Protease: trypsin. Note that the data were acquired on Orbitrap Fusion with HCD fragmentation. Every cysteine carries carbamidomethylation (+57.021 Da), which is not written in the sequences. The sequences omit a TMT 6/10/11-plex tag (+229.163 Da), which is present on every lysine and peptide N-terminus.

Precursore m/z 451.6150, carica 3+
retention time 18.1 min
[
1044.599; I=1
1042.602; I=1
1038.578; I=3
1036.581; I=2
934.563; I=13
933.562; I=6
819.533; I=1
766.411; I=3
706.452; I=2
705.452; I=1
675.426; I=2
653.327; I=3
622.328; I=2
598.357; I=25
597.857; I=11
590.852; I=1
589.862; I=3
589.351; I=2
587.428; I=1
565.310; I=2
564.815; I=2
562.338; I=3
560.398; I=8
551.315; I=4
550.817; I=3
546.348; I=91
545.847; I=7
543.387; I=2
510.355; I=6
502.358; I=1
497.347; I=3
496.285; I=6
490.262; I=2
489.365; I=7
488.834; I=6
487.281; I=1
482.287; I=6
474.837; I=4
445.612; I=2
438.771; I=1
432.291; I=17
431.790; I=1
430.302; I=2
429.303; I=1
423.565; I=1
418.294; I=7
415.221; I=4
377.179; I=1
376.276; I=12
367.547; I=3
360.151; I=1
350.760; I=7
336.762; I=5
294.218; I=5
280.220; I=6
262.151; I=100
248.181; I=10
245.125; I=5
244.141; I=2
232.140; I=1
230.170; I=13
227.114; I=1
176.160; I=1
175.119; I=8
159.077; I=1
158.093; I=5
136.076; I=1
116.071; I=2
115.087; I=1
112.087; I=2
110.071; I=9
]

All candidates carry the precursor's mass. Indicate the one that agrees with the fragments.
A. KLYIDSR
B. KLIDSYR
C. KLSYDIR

Which one? A, KLYIDSR.

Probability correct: 0.99
Annotation:
175.119: y1+
262.151: y2+
377.179: y3+
490.262: y4+
653.327: y5+
766.411: y6+
587.428: b1+
294.218: b1++
350.760: b2++
432.291: b3++
488.834: b4++
546.348: b5++
589.862: b6++
158.093: y1-NH3+
244.141: y2-H2O+
245.125: y2-NH3+
360.151: y3-NH3+
445.612: prec-H2O+++
112.087: Imm-R-NH3
136.076: Imm-Y
230.170: cleaved tag